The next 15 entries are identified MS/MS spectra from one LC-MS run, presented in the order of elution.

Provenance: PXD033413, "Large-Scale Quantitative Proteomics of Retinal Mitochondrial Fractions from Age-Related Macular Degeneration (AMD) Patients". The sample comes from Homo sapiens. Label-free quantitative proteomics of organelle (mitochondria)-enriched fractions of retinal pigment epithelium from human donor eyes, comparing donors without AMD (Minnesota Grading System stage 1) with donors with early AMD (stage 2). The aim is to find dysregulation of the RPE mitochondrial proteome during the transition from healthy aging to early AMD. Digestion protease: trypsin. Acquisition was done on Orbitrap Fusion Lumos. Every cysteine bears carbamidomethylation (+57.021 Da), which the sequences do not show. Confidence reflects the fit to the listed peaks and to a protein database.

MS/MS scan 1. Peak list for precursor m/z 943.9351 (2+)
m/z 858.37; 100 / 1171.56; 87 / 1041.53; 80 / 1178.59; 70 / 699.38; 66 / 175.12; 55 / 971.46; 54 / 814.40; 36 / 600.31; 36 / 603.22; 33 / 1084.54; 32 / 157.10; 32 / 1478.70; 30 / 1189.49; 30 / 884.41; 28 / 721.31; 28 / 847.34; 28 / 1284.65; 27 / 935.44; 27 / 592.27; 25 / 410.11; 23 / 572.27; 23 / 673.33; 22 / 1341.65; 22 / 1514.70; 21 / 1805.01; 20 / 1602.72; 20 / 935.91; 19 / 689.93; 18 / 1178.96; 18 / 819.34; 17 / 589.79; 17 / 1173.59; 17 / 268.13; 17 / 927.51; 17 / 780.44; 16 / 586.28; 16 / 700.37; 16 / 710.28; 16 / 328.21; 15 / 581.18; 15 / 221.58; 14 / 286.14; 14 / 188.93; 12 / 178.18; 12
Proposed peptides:
- SPTSDDISLLHESQSDR (high, 99%)
Share of listed intensity explained: 42%; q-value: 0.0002; Protein's organism: Homo sapiens; Measured neutral mass: 1885.856 Da
Annotation: a2 at 157.10; y1 at 175.12; b3-H2O at 268.13; b3 at 286.14; y10++ at 586.28; y5 at 592.27; b6 at 603.22; y6 at 721.31; y7 at 858.37; parent-NH3++ at 935.44; y8 at 971.46; y9 at 1084.54; y10 at 1171.56; y11 at 1284.65; y13 at 1514.70

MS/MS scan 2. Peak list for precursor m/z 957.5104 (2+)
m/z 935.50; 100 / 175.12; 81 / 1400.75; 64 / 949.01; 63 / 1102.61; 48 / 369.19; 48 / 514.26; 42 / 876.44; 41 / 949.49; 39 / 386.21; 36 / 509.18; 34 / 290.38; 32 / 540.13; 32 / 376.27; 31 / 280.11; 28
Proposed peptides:
- VREEGQLILFQNTPNR (fairly high, 90%)
Share of listed intensity explained: 59%; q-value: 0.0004; Protein's organism: Homo sapiens; Measured neutral mass: 1913.006 Da
Annotation: y1 at 175.12; y3-NH3 at 369.19; y3 at 386.21; b4 at 514.26; y7 at 876.44; parent-NH3++ at 949.01; y9 at 1102.61; y12 at 1400.75

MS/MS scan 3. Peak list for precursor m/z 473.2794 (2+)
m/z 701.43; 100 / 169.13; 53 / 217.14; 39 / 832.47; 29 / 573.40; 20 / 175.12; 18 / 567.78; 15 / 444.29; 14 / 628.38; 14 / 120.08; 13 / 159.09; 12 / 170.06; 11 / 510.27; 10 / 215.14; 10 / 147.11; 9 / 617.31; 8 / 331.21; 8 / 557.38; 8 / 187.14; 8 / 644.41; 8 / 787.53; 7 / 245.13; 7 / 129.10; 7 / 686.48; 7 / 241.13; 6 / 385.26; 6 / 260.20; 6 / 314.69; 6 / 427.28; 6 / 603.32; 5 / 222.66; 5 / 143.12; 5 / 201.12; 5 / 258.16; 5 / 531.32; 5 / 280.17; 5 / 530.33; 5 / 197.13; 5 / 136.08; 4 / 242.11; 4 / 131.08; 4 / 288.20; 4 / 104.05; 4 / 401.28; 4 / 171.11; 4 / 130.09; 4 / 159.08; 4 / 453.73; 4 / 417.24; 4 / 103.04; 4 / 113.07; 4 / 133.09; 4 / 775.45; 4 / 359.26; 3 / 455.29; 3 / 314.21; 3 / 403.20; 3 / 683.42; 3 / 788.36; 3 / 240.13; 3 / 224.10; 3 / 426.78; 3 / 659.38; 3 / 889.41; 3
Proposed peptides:
- LMGSILGVR (high, 99%)
Share of listed intensity explained: 40%; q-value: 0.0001; Protein's organism: Homo sapiens; Measured neutral mass: 944.544 Da
Annotation: imm(M) at 104.05; y1 at 175.12; a2 at 217.14; b2 at 245.13; int. SIL at 314.21; y3 at 331.21; y4 at 444.29; y5 at 557.38; y6 at 644.41; y7-H2O at 683.42; y7 at 701.43; y8 at 832.47
Probable second peptide in the scan: GTTITLVLK, 2+, precursor 473.30. Ions: y1 at 147.11; b2 at 159.08; y2 at 260.20; y3 at 359.26; y5 at 573.40; y6 at 686.48; y7 at 787.53

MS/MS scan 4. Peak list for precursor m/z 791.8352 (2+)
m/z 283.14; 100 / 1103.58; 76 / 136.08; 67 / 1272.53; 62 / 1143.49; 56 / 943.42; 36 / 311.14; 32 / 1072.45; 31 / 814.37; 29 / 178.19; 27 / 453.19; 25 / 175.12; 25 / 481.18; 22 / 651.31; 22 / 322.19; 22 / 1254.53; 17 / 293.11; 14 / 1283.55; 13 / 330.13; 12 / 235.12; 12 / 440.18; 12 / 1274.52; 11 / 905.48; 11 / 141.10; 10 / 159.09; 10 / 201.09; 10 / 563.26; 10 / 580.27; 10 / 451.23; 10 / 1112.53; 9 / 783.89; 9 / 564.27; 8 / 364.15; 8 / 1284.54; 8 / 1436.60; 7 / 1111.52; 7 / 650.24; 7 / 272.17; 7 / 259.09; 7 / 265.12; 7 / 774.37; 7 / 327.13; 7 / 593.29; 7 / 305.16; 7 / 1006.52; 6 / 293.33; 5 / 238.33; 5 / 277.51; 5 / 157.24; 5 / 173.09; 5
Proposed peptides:
- FYEAEEYAEEFR (high, 99%)
Share of listed intensity explained: 63%; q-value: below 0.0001; Protein's organism: Homo sapiens; Measured neutral mass: 1581.656 Da
Annotation: imm(Y) at 136.08; int. EA-CO at 173.09; y1 at 175.12; int. EA at 201.09; int. YE-CO at 265.12; a2 at 283.14; int. YE at 293.11; y2-NH3 at 305.16; b2 at 311.14; y2 at 322.19; int. EAE at 330.13; int. YEA at 364.15; b3 at 440.18; y3 at 451.23; y4 at 580.27; y5 at 651.31; y6 at 814.37; y7 at 943.42; y8 at 1072.45; y9 at 1143.49; y10-H2O at 1254.53; y10 at 1272.53

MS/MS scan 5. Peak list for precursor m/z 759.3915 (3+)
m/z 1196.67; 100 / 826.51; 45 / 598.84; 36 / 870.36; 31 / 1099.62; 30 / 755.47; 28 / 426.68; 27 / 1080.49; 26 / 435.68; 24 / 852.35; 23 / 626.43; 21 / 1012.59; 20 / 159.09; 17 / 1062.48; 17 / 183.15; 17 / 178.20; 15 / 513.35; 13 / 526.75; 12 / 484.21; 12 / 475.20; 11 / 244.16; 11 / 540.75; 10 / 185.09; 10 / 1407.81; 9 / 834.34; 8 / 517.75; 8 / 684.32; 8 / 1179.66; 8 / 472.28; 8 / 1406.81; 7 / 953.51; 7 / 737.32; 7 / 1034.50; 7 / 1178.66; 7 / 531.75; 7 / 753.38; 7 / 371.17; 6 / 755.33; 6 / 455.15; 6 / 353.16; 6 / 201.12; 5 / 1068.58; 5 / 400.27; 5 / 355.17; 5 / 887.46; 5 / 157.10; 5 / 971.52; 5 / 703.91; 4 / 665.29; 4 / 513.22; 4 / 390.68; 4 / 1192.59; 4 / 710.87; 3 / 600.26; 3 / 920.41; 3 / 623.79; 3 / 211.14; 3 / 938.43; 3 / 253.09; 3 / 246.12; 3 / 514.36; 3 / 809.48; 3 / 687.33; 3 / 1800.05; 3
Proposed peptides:
- EGTKDSHDPLPSWAELLRPK (high, 99%)
Share of listed intensity explained: 81%; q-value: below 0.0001; Protein's organism: Homo sapiens; Measured neutral mass: 2275.153 Da
Annotation: int. PS-CO at 157.10; imm(W) at 159.09; int. PL-CO at 183.15; int. PS at 185.09; int. PL at 211.14; y2 at 244.16; int. HD at 253.09; int. PSW-H2O at 353.16; int. PSW at 371.17; y3 at 400.27; b8-H2O++ at 426.68; b8++ at 435.68; int. DSHD at 455.15; b9-H2O++ at 475.20; b9++ at 484.21; y4 at 513.35; b10-H2O++ at 531.75; b10++ at 540.75; y10++ at 598.84; b6-H2O at 600.26; b12-H2O++ at 623.79; y5 at 626.43; y12++ at 703.91; b7-H2O at 737.32; b7 at 755.33; y6 at 755.47; y7-NH3 at 809.48; y7 at 826.51; b8-H2O at 852.35; b8 at 870.36; y8 at 1012.59; b10-H2O at 1062.48; b10 at 1080.49; y9 at 1099.62; y10-H2O at 1178.66; y10-H2O isotope at 1179.66; y10 at 1196.67; y12 at 1406.81; y12 isotope at 1407.81

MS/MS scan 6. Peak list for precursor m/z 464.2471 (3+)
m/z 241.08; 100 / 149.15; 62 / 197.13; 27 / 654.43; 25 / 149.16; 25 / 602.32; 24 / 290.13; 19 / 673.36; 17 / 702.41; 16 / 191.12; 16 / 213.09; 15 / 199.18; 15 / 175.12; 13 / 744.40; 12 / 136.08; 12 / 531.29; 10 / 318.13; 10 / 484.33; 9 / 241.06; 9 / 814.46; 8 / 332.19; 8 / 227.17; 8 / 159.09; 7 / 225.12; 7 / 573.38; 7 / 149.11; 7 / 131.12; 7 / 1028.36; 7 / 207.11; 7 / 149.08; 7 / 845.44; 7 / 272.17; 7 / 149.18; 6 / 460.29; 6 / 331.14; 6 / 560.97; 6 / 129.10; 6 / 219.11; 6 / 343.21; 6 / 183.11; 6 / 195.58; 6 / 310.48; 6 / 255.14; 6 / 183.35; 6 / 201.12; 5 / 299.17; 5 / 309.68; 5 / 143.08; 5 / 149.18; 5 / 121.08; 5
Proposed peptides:
- AFIDVTAAAENIR (high, 99%)
Share of listed intensity explained: 18%; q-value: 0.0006; Protein's organism: Homo sapiens; Measured neutral mass: 1389.719 Da
Annotation: y1 at 175.12; a2 at 191.12; b2 at 219.11; b3 at 332.19; y4 at 531.29; y5 at 602.32; y6 at 673.36; y7 at 744.40; y8 at 845.44

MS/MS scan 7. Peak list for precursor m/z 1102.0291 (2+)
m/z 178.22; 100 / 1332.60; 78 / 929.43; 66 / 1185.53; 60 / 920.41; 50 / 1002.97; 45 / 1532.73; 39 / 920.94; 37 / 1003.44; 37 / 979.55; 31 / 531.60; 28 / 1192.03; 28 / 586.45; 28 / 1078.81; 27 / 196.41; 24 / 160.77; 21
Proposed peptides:
- VVFPNNSIFHQDWEEVSR (fairly high, 90%)
Share of listed intensity explained: 48%; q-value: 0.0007; Protein's organism: Homo sapiens; Measured neutral mass: 2202.044 Da
Annotation: y7 at 920.41; y15++ at 929.43; y16++ at 1002.97; y9 at 1185.53; y10 at 1332.60; y12 at 1532.73

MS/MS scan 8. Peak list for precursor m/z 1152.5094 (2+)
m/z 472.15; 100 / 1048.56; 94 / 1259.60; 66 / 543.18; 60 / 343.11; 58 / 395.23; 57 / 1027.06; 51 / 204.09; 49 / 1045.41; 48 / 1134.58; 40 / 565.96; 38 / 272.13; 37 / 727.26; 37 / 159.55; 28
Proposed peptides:
- [Gln->pyro-Glu]-QCAEAVDKCPMCYTVITFK (fairly high, 90%)
Share of listed intensity explained: 56%; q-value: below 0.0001; Protein's organism: Homo sapiens; Measured neutral mass: 2303.004 Da
Annotation: int. AEA at 272.13; b3 at 343.11; y3 at 395.23; b4 at 472.15; b5 at 543.18; b9 at 1045.41; y10 at 1259.60

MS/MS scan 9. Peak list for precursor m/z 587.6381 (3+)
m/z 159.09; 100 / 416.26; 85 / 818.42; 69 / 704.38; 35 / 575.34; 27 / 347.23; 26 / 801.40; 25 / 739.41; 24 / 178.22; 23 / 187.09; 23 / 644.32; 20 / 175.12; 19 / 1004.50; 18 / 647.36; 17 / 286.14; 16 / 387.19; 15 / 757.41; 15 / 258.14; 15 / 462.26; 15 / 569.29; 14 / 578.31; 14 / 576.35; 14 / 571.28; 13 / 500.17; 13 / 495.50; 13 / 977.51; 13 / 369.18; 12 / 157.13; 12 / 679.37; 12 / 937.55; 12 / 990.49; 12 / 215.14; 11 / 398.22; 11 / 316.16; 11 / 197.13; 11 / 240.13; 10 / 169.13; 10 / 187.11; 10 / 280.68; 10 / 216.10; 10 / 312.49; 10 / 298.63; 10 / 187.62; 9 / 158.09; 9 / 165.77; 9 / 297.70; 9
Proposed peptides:
- EKEISGLWNELDSLK (high, 99%)
Share of listed intensity explained: 47%; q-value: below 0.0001; Protein's organism: Homo sapiens; Measured neutral mass: 1759.892 Da
Annotation: imm(W) at 159.09; b2-H2O at 240.13; b2 at 258.14; y3 at 347.23; b3-H2O at 369.18; b3 at 387.19; y4 at 462.26; b5-H2O at 569.29; y5 at 575.34; b6 at 644.32; y6 at 704.38; b7 at 757.41; y7-NH3 at 801.40; y7 at 818.42; y8 at 1004.50

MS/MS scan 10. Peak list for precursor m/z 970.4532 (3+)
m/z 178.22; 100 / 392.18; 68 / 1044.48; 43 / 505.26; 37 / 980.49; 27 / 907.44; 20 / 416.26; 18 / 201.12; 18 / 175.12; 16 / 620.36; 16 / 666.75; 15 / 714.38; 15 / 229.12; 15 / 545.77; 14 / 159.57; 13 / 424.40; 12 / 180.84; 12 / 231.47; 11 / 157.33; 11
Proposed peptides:
- DLYILMSHTSGSAAEAFAHTM[Oxidation]QDLQR (fairly high, 90%)
Share of listed intensity explained: 50%; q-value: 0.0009; Protein's organism: Homo sapiens; Measured neutral mass: 2908.338 Da
Annotation: y1 at 175.12; a2 at 201.12; b2 at 229.12; b3 at 392.18; y3 at 416.26; b4 at 505.26; y8-CH4SO at 980.49; y8 at 1044.48

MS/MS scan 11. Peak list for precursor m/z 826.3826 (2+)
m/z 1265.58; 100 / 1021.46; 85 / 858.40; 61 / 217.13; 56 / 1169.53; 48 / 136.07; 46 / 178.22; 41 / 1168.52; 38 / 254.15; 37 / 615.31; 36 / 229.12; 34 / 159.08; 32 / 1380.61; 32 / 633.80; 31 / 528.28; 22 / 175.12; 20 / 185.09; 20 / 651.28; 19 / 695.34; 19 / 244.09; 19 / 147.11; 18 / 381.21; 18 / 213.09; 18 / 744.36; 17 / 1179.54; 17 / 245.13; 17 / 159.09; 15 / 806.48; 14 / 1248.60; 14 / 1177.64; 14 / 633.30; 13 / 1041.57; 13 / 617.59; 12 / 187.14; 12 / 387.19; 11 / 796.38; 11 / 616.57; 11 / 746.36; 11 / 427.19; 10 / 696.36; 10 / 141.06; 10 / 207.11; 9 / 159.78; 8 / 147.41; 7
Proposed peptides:
- GTIDPFYNESFSFK (high, 99%)
Share of listed intensity explained: 71%; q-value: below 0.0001; Protein's organism: Homo sapiens; Measured neutral mass: 1650.751 Da
Annotation: imm(Y) at 136.07; b2-H2O at 141.06; y1 at 147.11; b2 at 159.08; int. DP-CO at 185.09; int. DP at 213.09; int. PF-CO at 217.13; int. ID at 229.12; int. NE at 244.09; int. PF at 245.13; b3-H2O at 254.15; y3 at 381.21; b4 at 387.19; y4 at 528.28; y5 at 615.31; y10++ at 633.30; y6 at 744.36; y7 at 858.40; y8 at 1021.46; y9 at 1168.52; y9 isotope at 1169.53; y10 at 1265.58; y11 at 1380.61

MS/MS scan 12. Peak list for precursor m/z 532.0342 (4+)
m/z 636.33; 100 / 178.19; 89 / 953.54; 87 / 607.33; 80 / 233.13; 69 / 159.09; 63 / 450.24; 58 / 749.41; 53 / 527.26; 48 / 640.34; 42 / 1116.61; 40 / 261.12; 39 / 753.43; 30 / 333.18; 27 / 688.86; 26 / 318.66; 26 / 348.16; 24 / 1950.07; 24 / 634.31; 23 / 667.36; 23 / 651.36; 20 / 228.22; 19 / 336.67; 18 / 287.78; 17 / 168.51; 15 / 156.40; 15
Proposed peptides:
- HAIQWLYPYSILLGHEGK (high, 99%)
Share of listed intensity explained: 76%; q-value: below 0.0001; Protein's organism: Homo sapiens; Measured neutral mass: 2124.108 Da
Annotation: imm(W) at 159.09; int. YP-CO at 233.13; int. YP at 261.12; b5++ at 318.66; y3 at 333.18; int. PYS at 348.16; b4 at 450.24; y5 at 527.26; y11++ at 607.33; b5 at 636.33; y6 at 640.34; y12++ at 688.86; b6 at 749.41; y7 at 753.43; y9 at 953.54; y10 at 1116.61

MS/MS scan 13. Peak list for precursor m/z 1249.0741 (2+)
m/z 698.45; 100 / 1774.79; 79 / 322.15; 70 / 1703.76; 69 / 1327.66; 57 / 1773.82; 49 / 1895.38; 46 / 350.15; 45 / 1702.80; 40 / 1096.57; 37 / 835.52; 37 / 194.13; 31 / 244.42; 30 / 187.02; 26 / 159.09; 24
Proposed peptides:
- WYFGGLASCGAACCTHPLDLLK (fairly high, 90%)
Share of listed intensity explained: 52%; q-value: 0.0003; Protein's organism: Homo sapiens; Measured neutral mass: 2496.134 Da
Annotation: imm(W) at 159.09; a2 at 322.15; b2 at 350.15; y6 at 698.45; y11 at 1327.66; y15 at 1702.80; y16 at 1773.82

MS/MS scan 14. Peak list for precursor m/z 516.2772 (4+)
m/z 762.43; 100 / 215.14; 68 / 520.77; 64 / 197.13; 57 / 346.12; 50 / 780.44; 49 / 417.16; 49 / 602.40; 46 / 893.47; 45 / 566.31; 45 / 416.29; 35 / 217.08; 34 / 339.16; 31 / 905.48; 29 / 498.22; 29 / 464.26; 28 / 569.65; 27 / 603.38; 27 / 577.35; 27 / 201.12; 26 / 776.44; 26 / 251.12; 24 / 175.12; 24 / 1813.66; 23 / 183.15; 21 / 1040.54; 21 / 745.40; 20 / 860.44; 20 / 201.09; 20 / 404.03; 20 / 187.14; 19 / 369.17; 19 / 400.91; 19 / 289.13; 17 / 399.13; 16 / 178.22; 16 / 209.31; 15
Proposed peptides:
- ELNARPLEVFMCSVLKR (fairly high, 90%)
Share of listed intensity explained: 46%; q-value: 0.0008; Protein's organism: Homo sapiens; Measured neutral mass: 2061.080 Da
Annotation: y1 at 175.12; a2 at 215.14; b3-H2O at 339.16; y3 at 416.29; y8++ at 520.77; b5-H2O at 566.31; y5 at 602.40; y6-NH3 at 745.40; y6 at 762.43; b7-H2O at 776.44; y7 at 893.47; b8-H2O at 905.48; y8 at 1040.54

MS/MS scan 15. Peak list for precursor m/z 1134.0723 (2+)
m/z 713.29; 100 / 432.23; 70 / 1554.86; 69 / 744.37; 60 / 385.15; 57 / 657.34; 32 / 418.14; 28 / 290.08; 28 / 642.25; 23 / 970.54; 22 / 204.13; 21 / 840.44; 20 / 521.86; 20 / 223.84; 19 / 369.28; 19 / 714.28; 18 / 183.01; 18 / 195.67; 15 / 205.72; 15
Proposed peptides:
- [Gln->pyro-Glu]-QLCEQAPSTSVLLLSPQPMGK (fairly high, 90%)
Share of listed intensity explained: 81%; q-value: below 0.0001; Protein's organism: Homo sapiens; Measured neutral mass: 2266.130 Da
Annotation: y2 at 204.13; int. CE at 290.08; b3 at 385.15; int. CEQ at 418.14; y4 at 432.23; b5 at 642.25; y6 at 657.34; b6 at 713.29; y7 at 744.37; y8-NH3 at 840.44; y9 at 970.54; y15 at 1554.86